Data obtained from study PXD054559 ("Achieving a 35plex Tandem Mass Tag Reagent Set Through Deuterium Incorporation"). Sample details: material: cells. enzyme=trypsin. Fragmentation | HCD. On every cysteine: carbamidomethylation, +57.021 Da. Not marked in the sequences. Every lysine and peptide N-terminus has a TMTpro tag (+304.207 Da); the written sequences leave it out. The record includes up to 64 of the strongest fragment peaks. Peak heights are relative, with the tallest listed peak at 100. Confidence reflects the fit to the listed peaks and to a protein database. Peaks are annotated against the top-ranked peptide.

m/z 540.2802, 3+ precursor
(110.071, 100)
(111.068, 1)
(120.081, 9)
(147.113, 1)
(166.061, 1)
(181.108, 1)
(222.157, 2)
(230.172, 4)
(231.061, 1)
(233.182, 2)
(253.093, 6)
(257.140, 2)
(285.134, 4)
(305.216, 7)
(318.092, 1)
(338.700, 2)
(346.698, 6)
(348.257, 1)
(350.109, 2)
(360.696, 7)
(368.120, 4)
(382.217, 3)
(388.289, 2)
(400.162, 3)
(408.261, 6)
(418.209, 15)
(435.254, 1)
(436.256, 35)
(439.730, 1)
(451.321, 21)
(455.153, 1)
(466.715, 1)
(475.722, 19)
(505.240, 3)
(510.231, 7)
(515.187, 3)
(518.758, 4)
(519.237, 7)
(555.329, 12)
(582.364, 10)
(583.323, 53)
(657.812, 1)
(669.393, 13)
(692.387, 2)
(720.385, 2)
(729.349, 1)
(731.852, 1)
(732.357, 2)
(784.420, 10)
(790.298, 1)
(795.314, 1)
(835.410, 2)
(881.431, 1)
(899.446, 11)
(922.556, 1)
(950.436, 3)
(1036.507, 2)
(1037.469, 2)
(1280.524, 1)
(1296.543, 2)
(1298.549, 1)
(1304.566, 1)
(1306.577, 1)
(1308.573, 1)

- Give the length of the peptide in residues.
  It contains 8 residues.

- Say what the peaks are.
  451.321: y1 +K; 582.364: y2 +M; 669.393: y3 +S; 784.420: y4 +D; 899.446: y5 +D; 1036.507: y6 +H; 518.758: y6^2; 436.256: b1 +M; 583.323: b2 +F; 720.385: b3 +H; 360.696: b3^2; 835.410: b4 +D; 418.209: b4^2; 950.436: b5 +D; 475.722: b5^2; 1037.469: b6 +S; 519.237: b6^2; 881.431: y5-H2O; 466.715: b5-H2O^2; 510.231: b6-H2O^2; 408.261: a1; 555.329: a2; 692.387: a3; 231.061: internal-DD; 253.093: internal-HD; 257.140: internal-FH-CO; 285.134: internal-FH; 318.092: internal-DDS; 368.120: internal-HDD; 400.162: internal-FHD; 455.153: internal-HDDS; 515.187: internal-FHDD; 110.071: imm(H); 120.081: imm(F); 305.216: tag ion

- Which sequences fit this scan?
  MFHDDSMK (0.99)

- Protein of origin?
  Chromatin assembly factor 1 subunit B (CHAF1B, Q13112), residues 227 to 234.

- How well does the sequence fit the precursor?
  The error is +2.9 ppm relative to the theoretical m/z of 540.2786.